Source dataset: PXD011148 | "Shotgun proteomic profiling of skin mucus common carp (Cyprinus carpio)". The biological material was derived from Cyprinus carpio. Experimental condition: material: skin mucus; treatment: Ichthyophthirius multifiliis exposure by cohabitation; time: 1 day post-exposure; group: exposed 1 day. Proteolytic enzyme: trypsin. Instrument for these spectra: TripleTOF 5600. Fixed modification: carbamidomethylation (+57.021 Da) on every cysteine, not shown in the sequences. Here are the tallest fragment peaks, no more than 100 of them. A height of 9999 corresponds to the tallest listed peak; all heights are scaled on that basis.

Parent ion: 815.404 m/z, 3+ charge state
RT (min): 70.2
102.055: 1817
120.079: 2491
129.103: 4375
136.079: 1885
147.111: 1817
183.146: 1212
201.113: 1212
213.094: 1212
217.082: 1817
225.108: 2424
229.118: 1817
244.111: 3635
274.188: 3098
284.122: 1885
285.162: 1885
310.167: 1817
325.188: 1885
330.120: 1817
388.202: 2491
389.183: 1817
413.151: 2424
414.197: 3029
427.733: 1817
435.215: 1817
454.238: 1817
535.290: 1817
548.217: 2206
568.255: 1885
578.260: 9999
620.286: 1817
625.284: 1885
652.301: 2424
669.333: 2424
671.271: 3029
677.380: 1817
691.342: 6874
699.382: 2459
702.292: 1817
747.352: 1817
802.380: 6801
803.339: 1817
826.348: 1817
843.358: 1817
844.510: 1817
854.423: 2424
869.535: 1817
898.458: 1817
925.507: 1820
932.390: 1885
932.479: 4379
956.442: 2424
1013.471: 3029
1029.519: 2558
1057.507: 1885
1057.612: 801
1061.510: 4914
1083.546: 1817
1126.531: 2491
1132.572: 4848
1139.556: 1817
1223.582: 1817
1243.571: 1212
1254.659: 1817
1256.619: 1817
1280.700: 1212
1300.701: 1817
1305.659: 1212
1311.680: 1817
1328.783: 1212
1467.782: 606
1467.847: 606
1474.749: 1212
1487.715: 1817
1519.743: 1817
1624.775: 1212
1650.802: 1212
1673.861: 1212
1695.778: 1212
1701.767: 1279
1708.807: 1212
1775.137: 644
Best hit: GGSNNYLHIGIDAAELQIGDQMK
Probability: 0.80
Not ruled out: GGSNNYLHIGINAAELQIGDQMK selected as M+1 (0.05)
Fragment annotation, assuming the first: {"y5": 578.260, "y6": 691.342, "y7-NH3": 802.380, "y9": 1061.510, "y10": 1132.572, "y8": 932.479, "internal QIGD": 414.197, "b10": 1013.471, "b11": 1126.531, "b9": 956.442, "E immonium": 102.055, "y1": 147.111, "y3-NH3": 389.183, "b8-NH3": 826.348, "b8": 843.358, "b12-H2O": 1223.582}